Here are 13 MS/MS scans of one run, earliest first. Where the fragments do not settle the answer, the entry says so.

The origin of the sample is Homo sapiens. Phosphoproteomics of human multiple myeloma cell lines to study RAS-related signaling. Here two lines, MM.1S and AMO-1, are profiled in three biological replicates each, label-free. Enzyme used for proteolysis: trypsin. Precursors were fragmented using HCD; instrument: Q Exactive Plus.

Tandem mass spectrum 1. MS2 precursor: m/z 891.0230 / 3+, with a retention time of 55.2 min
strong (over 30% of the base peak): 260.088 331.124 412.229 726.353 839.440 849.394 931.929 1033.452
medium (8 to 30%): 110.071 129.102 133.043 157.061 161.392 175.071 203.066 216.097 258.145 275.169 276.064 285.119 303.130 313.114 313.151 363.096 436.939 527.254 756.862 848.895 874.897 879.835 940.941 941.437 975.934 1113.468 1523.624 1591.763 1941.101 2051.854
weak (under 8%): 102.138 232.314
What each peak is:
110.071 → Imm-H
129.102 → y1-H2O
133.043 → Imm-C(cam)
175.071 → a2
203.066 → b2
216.097 → int SQ
258.145 → y2-NH3
260.088 → b3
275.169 → y2
276.064 → int C(+57.02)D
303.130 → a4
313.114 → b4-H2O
331.124 → b4
363.096 → int C(+57.02)DS
412.229 → y3
527.254 → y4
726.353 → y6
756.862 → y13++
839.440 → y7
848.895 → y15-H3PO4++
849.394 → y15-H3PO4++ 13C
940.941 → y17-H3PO4++
941.437 → y17-H3PO4++ 13C
1033.452 → y18++
Assignment: SDGAC(+57.02)DSPSS(+79.97)DKENSSQIAQDHQK (confidence 45%) or SDGAC(+57.02)DSPSSDKENS(+79.97)SQIAQDHQK (confidence 25%) or SDGAC(+57.02)DSPSSDKENSS(+79.97)QIAQDHQK (confidence 20%) or SDGAC(+57.02)DSPS(+79.97)SDKENSSQIAQDHQK (confidence 5%)
The site of the modification is ambiguous.
Source protein: Tyrosine-protein kinase BAZ1B (BAZ1B, Q9UIG0)
Position in protein: 152-175

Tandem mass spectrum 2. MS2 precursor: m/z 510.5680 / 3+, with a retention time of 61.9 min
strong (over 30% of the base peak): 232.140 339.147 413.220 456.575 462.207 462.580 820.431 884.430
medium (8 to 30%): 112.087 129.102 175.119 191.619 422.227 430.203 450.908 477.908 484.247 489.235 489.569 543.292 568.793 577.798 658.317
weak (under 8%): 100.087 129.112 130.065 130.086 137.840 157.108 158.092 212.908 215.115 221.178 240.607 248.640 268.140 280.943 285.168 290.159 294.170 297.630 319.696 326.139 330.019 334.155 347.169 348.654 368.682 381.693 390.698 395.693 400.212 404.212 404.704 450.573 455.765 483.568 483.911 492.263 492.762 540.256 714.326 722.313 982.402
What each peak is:
112.087 → Imm-R-NH3
129.112 → a1
157.108 → b2++
158.092 → y1-NH3
175.119 → y1
191.619 → b3-H3PO4++
215.115 → y2-NH3
232.140 → y2
240.607 → b3++
248.640 → b4-H3PO4++
297.630 → b4++
339.147 → b5-H2O++
347.169 → y3
395.693 → b6-H2O++
413.220 → b7-H3PO4++
430.203 → y4-CH4SO
462.207 → b7++
477.908 → precursor-H3PO4+++
489.235 → precursor-CH4SO+++
489.569 → precursor-CH4SO+++ 13C
543.292 → y5-CH4SO
658.317 → y6-CH4SO
722.313 → y6
Assignment: RRS(+79.97)NTLDIM(+15.99)DGR (confidence 99%)
Mods: phosphorylation on S3 and oxidation on M9
Chemical formula: C56H101N22O24PS
Theoretical neutral mass: 1528.6817 Da
Mass error: +0.3 ppm
Source protein: Protein furry homolog-like (FRYL, O94915)
Position in protein: 1955-1966
Residues whose order the peaks leave open: T5-L6, I8-M9

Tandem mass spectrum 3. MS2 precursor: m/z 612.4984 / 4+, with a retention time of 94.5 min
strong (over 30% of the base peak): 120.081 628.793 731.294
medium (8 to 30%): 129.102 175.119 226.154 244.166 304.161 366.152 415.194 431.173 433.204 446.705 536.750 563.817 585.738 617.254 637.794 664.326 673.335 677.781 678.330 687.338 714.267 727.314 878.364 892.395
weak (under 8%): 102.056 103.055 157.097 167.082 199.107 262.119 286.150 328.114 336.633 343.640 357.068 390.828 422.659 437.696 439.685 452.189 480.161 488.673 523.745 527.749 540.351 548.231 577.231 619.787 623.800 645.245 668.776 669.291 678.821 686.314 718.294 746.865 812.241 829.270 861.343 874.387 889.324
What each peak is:
102.056 → a1
120.081 → Imm-F
175.119 → y1
199.107 → int PT
262.119 → int FN
286.150 → b2
304.161 → y2
366.152 → y6-H3PO4++
415.194 → b3
433.204 → y3
439.685 → y7-H3PO4++
446.705 → b7-H3PO4++
480.161 → y7-NH3++
488.673 → y7++
548.231 → y4
585.738 → b9-H2O++
617.254 → y5-H3PO4
637.794 → b11-H3PO4++
669.291 → b5-NH3
677.781 → b11-H2O++
686.314 → b5
687.338 → b12-H3PO4++
727.314 → b12-H2O++
731.294 → y6-H3PO4
812.241 → y6-NH3
829.270 → y6
878.364 → y7-H3PO4
892.395 → b7-H3PO4
Assignment: ERERDHS(+79.97)PTPSVFNS(+79.97)DEER (confidence 90%) or ERERDHSPT(+79.97)PSVFNS(+79.97)DEER (confidence 5%)
The site of the modification is ambiguous.
Mods: phosphorylation on S7 and phosphorylation on S15
Chemical formula: C93H145N31O43P2
Theoretical neutral mass: 2445.9588 Da
Mass error: +2.3 ppm
Source protein: Pre-mRNA 3'-end-processing factor FIP1 (FIP1L1, Q6UN15)
Position in protein: 486-504
Residues whose order the peaks leave open: E1-R2, R4-D5, H6-V12, N14-S15

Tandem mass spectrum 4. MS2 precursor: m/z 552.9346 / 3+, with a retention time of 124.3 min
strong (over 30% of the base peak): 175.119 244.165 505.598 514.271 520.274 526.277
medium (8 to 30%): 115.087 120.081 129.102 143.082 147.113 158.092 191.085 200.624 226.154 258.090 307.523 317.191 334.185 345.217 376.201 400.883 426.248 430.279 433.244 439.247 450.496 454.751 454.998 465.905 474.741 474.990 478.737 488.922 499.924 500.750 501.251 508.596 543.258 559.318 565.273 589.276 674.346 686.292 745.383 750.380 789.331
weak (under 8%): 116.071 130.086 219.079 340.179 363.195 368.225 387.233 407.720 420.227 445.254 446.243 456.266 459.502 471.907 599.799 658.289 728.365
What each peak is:
120.081 → Imm-F
158.092 → y1-NH3
175.119 → y1
200.624 → b3++
317.191 → y3
334.185 → b6-H3PO4++
407.720 → b7-H3PO4++
430.279 → y4
500.750 → b9-H3PO4++
520.274 → precursor-H3PO4+++
559.318 → y5
565.273 → b10-H3PO4++
674.346 → y6
745.383 → y7
Assignment: RSRPTS(+79.97)FADELAAR (confidence 60%) or RSRPT(+79.97)SFADELAAR (confidence 25%) or RS(+79.97)RPTSFADELAAR (confidence 15%)
The site of the modification is ambiguous.

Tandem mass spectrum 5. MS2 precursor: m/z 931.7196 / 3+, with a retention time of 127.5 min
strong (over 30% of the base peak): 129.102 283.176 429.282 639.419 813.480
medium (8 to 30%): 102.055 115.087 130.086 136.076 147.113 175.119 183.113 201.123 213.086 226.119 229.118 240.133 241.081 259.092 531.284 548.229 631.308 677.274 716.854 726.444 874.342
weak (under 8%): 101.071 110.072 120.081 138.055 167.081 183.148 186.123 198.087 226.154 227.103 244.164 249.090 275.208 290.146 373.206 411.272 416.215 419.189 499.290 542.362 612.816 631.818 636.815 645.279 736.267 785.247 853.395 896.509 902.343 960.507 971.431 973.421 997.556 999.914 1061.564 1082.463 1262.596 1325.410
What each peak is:
102.055 → Imm-E
110.072 → Imm-H
129.102 → y1-H2O
130.086 → y1-NH3
136.076 → Imm-Y
147.113 → y1
201.123 → a2
229.118 → b2
275.208 → y2
283.176 → int PGK
411.272 → y4-H2O
429.282 → y4
531.284 → y10++
542.362 → y5
612.816 → y11++
639.419 → y6
726.444 → y7
736.267 → b13-H3PO4++
785.247 → b13++
813.480 → y8
960.507 → y9
999.914 → y17-NH3++
1061.564 → y10
1082.463 → y19-H3PO4++
1325.410 → b11
Assignment: LDSSEMDHS(+79.97)ENEDYTM(+15.99)SSPLPGKK (confidence 70%) or LDSS(+79.97)EMDHSENEDYTM(+15.99)SSPLPGKK (confidence 10%) or LDS(+79.97)SEMDHSENEDYTM(+15.99)SSPLPGKK (confidence 10%)
The site of the modification is ambiguous.
Source protein: Sister chromatid cohesion protein PDS5 homolog B (PDS5B, Q9NTI5)
Position in protein: 1174-1197

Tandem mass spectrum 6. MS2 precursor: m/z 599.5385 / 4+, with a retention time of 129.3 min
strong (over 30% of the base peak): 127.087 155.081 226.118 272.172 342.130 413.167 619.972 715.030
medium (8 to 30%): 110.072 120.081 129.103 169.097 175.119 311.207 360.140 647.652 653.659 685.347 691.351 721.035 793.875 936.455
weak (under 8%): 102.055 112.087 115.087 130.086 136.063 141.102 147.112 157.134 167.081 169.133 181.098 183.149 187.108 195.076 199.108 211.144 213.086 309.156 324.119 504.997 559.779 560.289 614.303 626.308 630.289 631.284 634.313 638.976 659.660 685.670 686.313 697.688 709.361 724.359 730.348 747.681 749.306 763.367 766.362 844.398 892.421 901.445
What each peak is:
102.055 → Imm-E
110.072 → Imm-H
112.087 → Imm-R-NH3
127.087 → a2
155.081 → b2
175.119 → y1
226.118 → b3
272.172 → y2
559.779 → y10-H3PO4++
686.313 → y17+++
892.421 → b17-NH3++
Assignment: GPALTPIRDEEWGGHSPRS(+79.97)PR (confidence 60%) or GPALT(+79.97)PIRDEEWGGHSPRSPR (confidence 15%) or GPALTPIRDEEWGGHS(+79.97)PRSPR (confidence 15%)
The site of the modification is ambiguous.
Source protein: Lipolysis-stimulated lipoprotein receptor (LSR, Q86X29)
Position in protein: 449-469

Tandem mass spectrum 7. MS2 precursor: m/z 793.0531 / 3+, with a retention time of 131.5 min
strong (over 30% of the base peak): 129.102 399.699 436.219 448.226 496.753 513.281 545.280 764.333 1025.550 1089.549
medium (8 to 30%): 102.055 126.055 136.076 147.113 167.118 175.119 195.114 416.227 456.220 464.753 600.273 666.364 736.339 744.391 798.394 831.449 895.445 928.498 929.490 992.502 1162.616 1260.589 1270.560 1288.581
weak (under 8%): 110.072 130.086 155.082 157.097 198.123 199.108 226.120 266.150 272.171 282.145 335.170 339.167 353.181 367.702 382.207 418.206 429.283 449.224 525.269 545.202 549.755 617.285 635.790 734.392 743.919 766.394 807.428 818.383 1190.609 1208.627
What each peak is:
102.055 → Imm-E
155.082 → int PG
167.118 → int PP-CO
175.119 → y1
195.114 → int PP
198.123 → int QP-CO
226.120 → int QP
266.150 → int APP
272.171 → y2
282.145 → int PPS
353.181 → int PPSA
367.702 → y7-CH4SO++
382.207 → b7-H3PO4++
399.699 → y7++
416.227 → y8-CH4SO++
448.226 → y8++
456.220 → b4-H3PO4
464.753 → y9-CH4SO++
496.753 → y9++
513.281 → y10-CH4SO++
525.269 → int PPSATA
545.280 → y10++
549.755 → b10-H2O++
600.273 → b11-H2O++
635.790 → b12-H2O++
734.392 → y7-CH4SO
736.339 → a6
764.333 → b6
798.394 → y7
831.449 → y8-CH4SO
895.445 → y8
928.498 → y9-CH4SO
992.502 → y9
1025.550 → y10-CH4SO
1089.549 → y10
1190.609 → b12-H3PO4
Assignment: T(+79.97)RSEPLPPSATAPPPPGPM(+15.99)QPR (confidence 55%) or TRS(+79.97)EPLPPSATAPPPPGPM(+15.99)QPR (confidence 35%)
The site of the modification is ambiguous.
Source protein: Histone deacetylase 7 (HDAC7, Q8WUI4)
Position in protein: 356-377

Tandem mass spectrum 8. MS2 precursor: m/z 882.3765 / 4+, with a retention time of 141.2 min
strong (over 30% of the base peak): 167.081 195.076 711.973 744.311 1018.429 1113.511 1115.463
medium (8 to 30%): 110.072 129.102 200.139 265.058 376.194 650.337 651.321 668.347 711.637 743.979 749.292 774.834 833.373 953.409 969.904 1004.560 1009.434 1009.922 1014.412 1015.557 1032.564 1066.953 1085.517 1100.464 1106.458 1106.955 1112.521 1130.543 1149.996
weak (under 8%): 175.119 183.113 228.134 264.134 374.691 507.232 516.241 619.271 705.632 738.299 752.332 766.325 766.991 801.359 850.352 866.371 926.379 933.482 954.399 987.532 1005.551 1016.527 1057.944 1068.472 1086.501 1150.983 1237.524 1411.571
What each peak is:
110.072 → Imm-H
175.119 → y1
200.139 → a2
228.134 → b2
265.058 → int S(+79.97)P
376.194 → y3
507.232 → b9-H2O++
516.241 → b9++
619.271 → y10++
668.347 → b6-H3PO4
711.637 → y19+++
711.973 → y19+++ 13C
749.292 → b6-NH3
752.332 → y6
766.325 → b6
774.834 → y13++
866.371 → y7
926.379 → y16++
933.482 → b9-H3PO4
953.409 → y8
969.904 → y17++
1009.434 → y18-H2O++
1009.922 → y18-NH3++
1018.429 → y18++
1032.564 → b10-H3PO4
1057.944 → y19-H2O++
1066.953 → y19++
1100.464 → y9
1112.521 → b10-H2O
1113.511 → b10-NH3
1130.543 → b10
1149.996 → y21-H3PO4++
1237.524 → y10
Assignment: QVQSRS(+79.97)PPAVPS(+79.97)PPSSTDHSSHFSNFNDNSR (confidence 65%) or QVQS(+79.97)RSPPAVPS(+79.97)PPSSTDHSSHFSNFNDNSR (confidence 30%)
The site of the modification is ambiguous.
Source protein: Probable helicase with zinc finger domain (HELZ, P42694)
Position in protein: 1609-1639

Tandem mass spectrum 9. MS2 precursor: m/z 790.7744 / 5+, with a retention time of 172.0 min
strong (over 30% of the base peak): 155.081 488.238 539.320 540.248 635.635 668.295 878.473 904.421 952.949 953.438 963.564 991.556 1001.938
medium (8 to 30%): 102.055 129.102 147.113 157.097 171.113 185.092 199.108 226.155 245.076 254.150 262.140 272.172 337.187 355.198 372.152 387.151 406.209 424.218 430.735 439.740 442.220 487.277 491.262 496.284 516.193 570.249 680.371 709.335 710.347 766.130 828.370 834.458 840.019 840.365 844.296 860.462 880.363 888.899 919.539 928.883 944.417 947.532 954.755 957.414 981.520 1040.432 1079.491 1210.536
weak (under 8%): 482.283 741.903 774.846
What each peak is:
102.055 → Imm-E
129.102 → y1-H2O
147.113 → y1
171.113 → a2
199.108 → b2
254.150 → int PGV
262.140 → y2
355.198 → int PGVT
387.151 → int PSSD
430.735 → b8-H2O++
439.740 → b8++
487.277 → b9-H2O++
488.238 → y4
496.284 → b9++
516.193 → int PSSDE
668.295 → y17+++
680.371 → b6
774.846 → y13++
840.019 → y22+++
860.462 → b8-H2O
878.473 → b8
904.421 → y16-H3PO4++
952.949 → y17-H3PO4++
954.755 → y26+++
963.564 → a9
991.556 → b9
1001.938 → y17++
1210.536 → y22-H3PO4++
Assignment: TPPRDLPTIPGVTSPSSDEPPMEASQSHLRNS(+79.97)PEDK (confidence 65%) or TPPRDLPTIPGVTSPSSDEPPMEASQS(+79.97)HLRNSPEDK (confidence 15%) or TPPRDLPTIPGVTSPSSDEPPMEAS(+79.97)QSHLRNSPEDK (confidence 10%)
The site of the modification is ambiguous.
Source protein: Eukaryotic translation initiation factor 4E-binding protein 1 (EIF4EBP1, Q13541)
Position in protein: 70-105

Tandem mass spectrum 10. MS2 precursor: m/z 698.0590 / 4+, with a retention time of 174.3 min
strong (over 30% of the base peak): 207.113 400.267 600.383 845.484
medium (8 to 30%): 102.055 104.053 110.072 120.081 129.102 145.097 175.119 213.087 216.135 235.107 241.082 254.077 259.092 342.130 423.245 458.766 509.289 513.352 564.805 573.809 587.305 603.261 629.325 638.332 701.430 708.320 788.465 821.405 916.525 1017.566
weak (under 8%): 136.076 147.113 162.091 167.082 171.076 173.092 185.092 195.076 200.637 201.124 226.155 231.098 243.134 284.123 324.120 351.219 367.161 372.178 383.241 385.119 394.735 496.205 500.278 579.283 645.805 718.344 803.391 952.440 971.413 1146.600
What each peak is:
102.055 → Imm-E
104.053 → Imm-M
120.081 → Imm-F
145.097 → int TA-CO
173.092 → int TA
175.119 → y1
200.637 → y3++
201.124 → int SI
207.113 → a2
213.087 → int ET-H2O
216.135 → int SK
226.155 → int PK
231.098 → int ET
235.107 → b2
241.082 → int EE-H2O
243.134 → int EL
259.092 → int EE
351.219 → y6++
372.178 → int EEL
383.241 → y3-NH3
394.735 → y7++
400.267 → y3
423.245 → y8++
458.766 → y9++
500.278 → y10-H2O++
509.289 → y10++
513.352 → y4
564.805 → y11-H2O++
573.809 → y11++
579.283 → b5
600.383 → y5
629.325 → y12-H2O++
638.332 → y12++
701.430 → y6
708.320 → b6
788.465 → y7
803.391 → b7-H2O
821.405 → b7
845.484 → y8
916.525 → y9
952.440 → b8
1017.566 → y10
1146.600 → y11
Assignment: SFSKEELMS(+79.97)S(+79.97)DLEETAGSTSIPKR (confidence 99%)
Mods: phosphorylation on S9 and phosphorylation on S10
Chemical formula: C110H183N29O49P2S
Theoretical neutral mass: 2788.1915 Da
Mass error: +5.5 ppm
Source protein: Nucleolar protein 56 (NOP56, O00567)
Position in protein: 511-534
Residues whose order the peaks leave open: S1-F2, S3-E5, S9-L12, P22-K23

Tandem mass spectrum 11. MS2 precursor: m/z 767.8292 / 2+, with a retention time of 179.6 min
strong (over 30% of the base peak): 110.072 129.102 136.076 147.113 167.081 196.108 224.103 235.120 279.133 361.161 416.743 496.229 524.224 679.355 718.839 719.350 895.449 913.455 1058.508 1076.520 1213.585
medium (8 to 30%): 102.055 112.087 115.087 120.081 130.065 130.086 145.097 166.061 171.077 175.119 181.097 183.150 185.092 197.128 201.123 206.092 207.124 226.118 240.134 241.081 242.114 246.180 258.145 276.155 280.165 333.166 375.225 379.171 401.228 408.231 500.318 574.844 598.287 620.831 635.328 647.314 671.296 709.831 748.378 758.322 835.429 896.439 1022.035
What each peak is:
110.072 → Imm-H
112.087 → Imm-R-NH3
120.081 → Imm-F
136.076 → Imm-Y
224.103 → b3-H2O
242.114 → b3
279.133 → y2
361.161 → b4-H2O
379.171 → b4
401.228 → int PFR
524.224 → b5-H2O
598.287 → y9-H3PO4++
671.296 → b6-H2O
679.355 → y5
718.839 → precursor-H3PO4++
748.378 → y6-H3PO4
758.322 → b7-H3PO4
895.449 → y7-H3PO4
1058.508 → y8-H3PO4
Assignment: GSPHYFS(+79.97)PFRPY (confidence 65%) or GS(+79.97)PHYFSPFRPY (confidence 35%)
The site of the modification is ambiguous.
Source protein: Serine/arginine-rich splicing factor 9 (SRSF9, Q13242)
Position in protein: 210-221

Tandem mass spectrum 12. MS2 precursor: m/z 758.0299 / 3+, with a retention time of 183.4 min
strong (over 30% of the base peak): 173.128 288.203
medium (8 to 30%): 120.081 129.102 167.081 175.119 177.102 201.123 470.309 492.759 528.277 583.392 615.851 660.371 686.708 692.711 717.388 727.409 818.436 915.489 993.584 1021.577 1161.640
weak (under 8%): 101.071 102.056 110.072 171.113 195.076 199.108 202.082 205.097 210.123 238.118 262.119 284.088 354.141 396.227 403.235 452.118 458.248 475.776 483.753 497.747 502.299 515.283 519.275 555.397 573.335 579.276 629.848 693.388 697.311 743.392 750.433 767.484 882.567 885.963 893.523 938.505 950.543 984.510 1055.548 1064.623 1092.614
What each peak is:
171.113 → int AV
173.128 → a2
175.119 → y1
199.108 → int PT
201.123 → b2
288.203 → y2
458.248 → y9++
470.309 → b4
475.776 → b10-H3PO4++
492.759 → y10-H3PO4++
502.299 → y4
528.277 → y11-H3PO4++
555.397 → a5
573.335 → y5
583.392 → b5
660.371 → y6
717.388 → y7
767.484 → b7
818.436 → y8
893.523 → b9-H3PO4
915.489 → y9
950.543 → b10-H3PO4
984.510 → y10-H3PO4
1021.577 → b11-H3PO4
1055.548 → y11-H3PO4
1092.614 → b12-H3PO4
Assignment: TVIRLPSGS(+79.97)GAAS(+79.97)PTGSAVDIR (confidence 80%) or TVIRLPS(+79.97)GSGAAS(+79.97)PTGSAVDIR (confidence 20%)
The site of the modification is ambiguous.
Source protein: Neuroblast differentiation-associated protein AHNAK (AHNAK, Q09666)
Position in protein: 204-225

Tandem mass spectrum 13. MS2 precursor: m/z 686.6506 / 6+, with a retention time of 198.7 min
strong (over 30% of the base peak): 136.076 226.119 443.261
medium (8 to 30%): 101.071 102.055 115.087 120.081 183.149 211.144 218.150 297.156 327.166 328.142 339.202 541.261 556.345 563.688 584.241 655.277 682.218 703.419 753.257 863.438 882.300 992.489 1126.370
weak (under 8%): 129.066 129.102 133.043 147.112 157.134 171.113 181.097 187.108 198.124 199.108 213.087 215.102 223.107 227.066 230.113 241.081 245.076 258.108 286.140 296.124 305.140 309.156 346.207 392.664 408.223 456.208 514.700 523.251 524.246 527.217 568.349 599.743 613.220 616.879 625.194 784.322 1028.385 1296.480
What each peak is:
101.071 → Imm-Q
102.055 → Imm-E
120.081 → Imm-F
129.066 → int GA
129.102 → y1-H2O
133.043 → Imm-C(cam)
136.076 → Imm-Y
147.112 → y1
171.113 → int VA
181.097 → int TP-H2O
183.149 → int PI-CO
187.108 → int DV-CO
198.124 → int QP-CO
199.108 → int TP
211.144 → int PI
213.087 → int DP
215.102 → int DV
218.150 → y2
226.119 → int QP
227.066 → int ED-H2O
230.113 → int QT
245.076 → int ED
258.108 → int QE
286.140 → int DVA
297.156 → int PQA
309.156 → int PQT-H2O
327.166 → int PQT
328.142 → b7-H3PO4++
339.202 → int PIQ
346.207 → y3
392.664 → b8-H3PO4++
443.261 → y4
456.208 → int PTQE
514.700 → b10-H3PO4++
527.217 → b5-H3PO4
541.261 → int PQTVD
556.345 → y5
563.688 → b10++
584.241 → b6-H3PO4
613.220 → b11++
625.194 → b5
655.277 → b7-H3PO4
682.218 → b6
703.419 → y6
753.257 → b7
784.322 → b8-H3PO4
863.438 → y7
882.300 → b8
992.489 → y8
1028.385 → b10-H3PO4
1126.370 → b10
1296.480 → b12
Assignment: ARDS(+79.97)DGAEEDVALTSYGTPIQPQTVDPTQEC(+57.02)FIPQAK (confidence 90%)
Mods: phosphorylation on S4 and carbamidomethylation on C31
Chemical formula: C172H269N46O67PS
Theoretical neutral mass: 4113.8515 Da
Mass error: +2.1 ppm
Source protein: G-protein coupled receptor family C group 5 member D (GPRC5D, Q9NZD1)
Position in protein: 299-335
Residues whose order the peaks leave open: A1-D5, E9-D10, L13-Q29